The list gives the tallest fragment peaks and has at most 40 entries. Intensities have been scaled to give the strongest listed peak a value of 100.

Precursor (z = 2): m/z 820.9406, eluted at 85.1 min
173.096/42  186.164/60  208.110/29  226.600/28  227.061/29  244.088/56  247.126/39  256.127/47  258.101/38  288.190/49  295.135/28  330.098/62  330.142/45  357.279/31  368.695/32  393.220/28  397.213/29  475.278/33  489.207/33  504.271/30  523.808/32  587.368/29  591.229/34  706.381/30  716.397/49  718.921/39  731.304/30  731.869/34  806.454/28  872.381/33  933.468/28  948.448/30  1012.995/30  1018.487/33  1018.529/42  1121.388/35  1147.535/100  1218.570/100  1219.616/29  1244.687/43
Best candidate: LIPVAEGMNEIWLR
Est. probability: 0.90
Could also be: -
Error: -5.5 ppm
Bonds covered: 5 of 13
Precursor neutral mass: 1639.867 Da
Specificity: one end was not made by the enzyme
Order not fixed by the main ion series: L1-V4, G7-N9, I11-R14
Peak assignments: y9+ 1147.535 | y10+ 1218.570 | y5+ 716.397 | y8+ 1018.487 | y4+ 587.368

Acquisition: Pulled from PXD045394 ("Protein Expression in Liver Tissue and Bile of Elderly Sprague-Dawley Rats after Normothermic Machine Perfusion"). The biological source of the sample is Rattus norvegicus. Sample details: strain: Sprague-Dawley; material: liver tissue. Protein digestion was performed with trypsin. Mass spectrometer: impact II.